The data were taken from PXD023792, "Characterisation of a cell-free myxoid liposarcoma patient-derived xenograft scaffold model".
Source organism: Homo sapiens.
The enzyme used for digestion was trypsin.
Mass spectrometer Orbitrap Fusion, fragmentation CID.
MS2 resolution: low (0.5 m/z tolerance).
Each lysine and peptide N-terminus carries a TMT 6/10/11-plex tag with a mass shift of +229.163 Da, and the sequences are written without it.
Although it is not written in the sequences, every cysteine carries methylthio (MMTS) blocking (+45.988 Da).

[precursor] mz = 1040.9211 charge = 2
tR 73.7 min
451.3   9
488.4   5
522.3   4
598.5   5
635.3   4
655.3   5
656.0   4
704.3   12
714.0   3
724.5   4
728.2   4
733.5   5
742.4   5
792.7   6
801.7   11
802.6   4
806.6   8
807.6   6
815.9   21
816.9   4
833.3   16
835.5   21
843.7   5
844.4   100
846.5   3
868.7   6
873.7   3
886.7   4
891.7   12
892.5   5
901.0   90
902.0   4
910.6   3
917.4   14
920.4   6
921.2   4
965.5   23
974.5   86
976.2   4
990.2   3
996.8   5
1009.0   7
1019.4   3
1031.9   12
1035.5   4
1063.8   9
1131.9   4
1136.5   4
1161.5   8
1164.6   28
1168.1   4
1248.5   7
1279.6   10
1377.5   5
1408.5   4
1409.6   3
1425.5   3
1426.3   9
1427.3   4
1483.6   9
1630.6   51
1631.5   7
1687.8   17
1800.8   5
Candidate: EESEESDEDM[Oxidation]GFGLFD, 99%
Mods: oxidation on M10 | Formula: C84[13C]4H126N17[15N]O38S | Calculated mass: 2079.8306 Da | Cleavages seen: 12 of 15 | Measured neutral mass: 2079.828 Da | Order not shown by the fragments: E1-E2, S3-E4, F15-D16
Peak labels: b12 at 1630.6 | b8 at 1164.6 | b13 at 1687.8 | b5 at 833.3 | y8 at 917.4 | b4 at 704.3 | prec-H2O++ at 1031.9 | b9 at 1279.6 | y4 at 451.3 | b11 at 1483.6 | y10 at 1161.5 | y11 at 1248.5 | b12 13C at 1631.5 | b6 at 920.4 | y6 at 655.3 | a6 at 892.5 | b2 at 488.4 | y12 at 1377.5 | y5 at 598.5 | b14 at 1800.8 | b10-H2O at 1408.5 | b7 at 1035.5 | b6 13C at 921.2 | a8 at 1136.5 | b10-H2O 13C at 1409.6